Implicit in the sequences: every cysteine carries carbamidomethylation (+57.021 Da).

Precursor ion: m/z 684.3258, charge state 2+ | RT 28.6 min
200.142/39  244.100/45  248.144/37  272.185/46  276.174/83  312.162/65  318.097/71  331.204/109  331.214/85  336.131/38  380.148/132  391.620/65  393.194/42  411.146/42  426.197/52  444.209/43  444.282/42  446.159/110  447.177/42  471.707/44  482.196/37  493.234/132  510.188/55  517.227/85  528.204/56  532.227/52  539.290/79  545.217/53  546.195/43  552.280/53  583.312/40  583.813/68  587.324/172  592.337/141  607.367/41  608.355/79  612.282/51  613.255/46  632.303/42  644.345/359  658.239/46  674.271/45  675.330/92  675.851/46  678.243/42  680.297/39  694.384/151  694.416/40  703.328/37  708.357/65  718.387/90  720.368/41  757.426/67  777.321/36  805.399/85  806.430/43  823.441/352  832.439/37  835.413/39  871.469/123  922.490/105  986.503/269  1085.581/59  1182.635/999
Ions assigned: 331.204 (y3), 444.282 (y4), 694.384 (y6), 823.441 (y7), 922.490 (y8), 318.097 (b3), 446.159 (b4), 545.217 (b5), 674.271 (b6), 805.399 (y7-H2O), 632.303 (y11-NH3(2+)), 528.204 (b5-NH3), 517.227 (a5), 675.330 (p-H2O(2+))
Sequence: SDDQVESYIKPS (75%) or something else (25%)
Measured neutral mass: 1366.637 Da

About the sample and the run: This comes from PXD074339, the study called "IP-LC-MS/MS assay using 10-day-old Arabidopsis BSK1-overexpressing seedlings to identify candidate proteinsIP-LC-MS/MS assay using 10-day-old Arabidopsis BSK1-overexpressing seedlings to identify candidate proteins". Species of origin: Arabidopsis thaliana. The sample: material: seedlings; time: 10 days; extract: anti-GFP immunoprecipitation. The enzyme used for digestion was trypsin. Spectra were recorded on timsTOF Pro using CID fragmentation.